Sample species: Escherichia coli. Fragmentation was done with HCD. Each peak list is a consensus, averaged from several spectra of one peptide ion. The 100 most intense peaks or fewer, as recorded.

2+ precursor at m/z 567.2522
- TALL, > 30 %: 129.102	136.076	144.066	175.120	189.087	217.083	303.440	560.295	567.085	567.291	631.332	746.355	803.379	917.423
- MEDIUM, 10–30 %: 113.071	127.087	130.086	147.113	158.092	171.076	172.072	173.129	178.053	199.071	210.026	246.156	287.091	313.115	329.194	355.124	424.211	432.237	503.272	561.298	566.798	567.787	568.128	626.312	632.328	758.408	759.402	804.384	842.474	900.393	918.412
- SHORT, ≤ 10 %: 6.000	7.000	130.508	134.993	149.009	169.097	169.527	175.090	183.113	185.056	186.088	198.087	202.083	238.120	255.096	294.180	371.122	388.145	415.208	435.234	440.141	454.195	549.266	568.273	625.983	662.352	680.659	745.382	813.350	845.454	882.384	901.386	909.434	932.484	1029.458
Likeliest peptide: DTNGDAGAWAR
Confidence in the match: firm, 99%
Alternative assignments: none
Modified residues: none; Elemental formula: C46H68N16O18; Share of listed intensity explained: 49%; Residues whose order the peaks leave open: D1-T2
Explained peaks: y1-NH3 at 158.092 | int. NG at 172.072 | y1 at 175.120 | a2 at 189.087 | b2-H2O at 199.071 | b2 at 217.083 | y2 at 246.156 | b3-H2O at 313.115 | b4-NH3 at 371.122 | b4 at 388.145 | y3-NH3 at 415.208 | y3 at 432.237 | y4 at 503.272 | y5 at 560.295 | y5 M+1 at 561.298 | y6 at 631.332 | y6 M+1 at 632.328 | y7 at 746.355 | y8 at 803.379 | y8 M+1 at 804.384 | y9-NH3 at 900.393 | y9-NH3 M+1 at 901.386 | y9 at 917.423 | y9 M+1 at 918.412